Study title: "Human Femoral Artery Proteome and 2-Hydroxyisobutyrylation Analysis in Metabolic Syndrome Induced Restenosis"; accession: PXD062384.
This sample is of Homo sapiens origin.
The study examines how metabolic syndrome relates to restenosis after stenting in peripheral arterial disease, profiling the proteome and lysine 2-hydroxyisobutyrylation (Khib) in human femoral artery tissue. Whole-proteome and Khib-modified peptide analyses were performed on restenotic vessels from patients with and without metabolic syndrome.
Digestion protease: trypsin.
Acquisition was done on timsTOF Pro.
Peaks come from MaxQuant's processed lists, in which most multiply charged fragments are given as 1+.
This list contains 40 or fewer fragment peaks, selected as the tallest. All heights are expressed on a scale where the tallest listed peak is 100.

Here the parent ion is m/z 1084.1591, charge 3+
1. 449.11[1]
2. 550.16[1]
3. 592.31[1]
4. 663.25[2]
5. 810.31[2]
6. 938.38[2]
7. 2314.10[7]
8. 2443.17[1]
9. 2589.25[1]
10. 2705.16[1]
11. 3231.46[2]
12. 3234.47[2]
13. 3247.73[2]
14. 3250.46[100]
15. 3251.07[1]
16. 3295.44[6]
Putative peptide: C[Cysteinyl]PETLFQPSFIGMESAGIHETTYNSIMK
Reliability: 40%
Precursor neutral mass: 3249.455 Da
Identified fragments: 3250.46 (prec) | 663.25 (b5) | 938.38 (b7) | 810.31 (b6) | 449.11 (b3) | 550.16 (b4) | 592.31 (y5)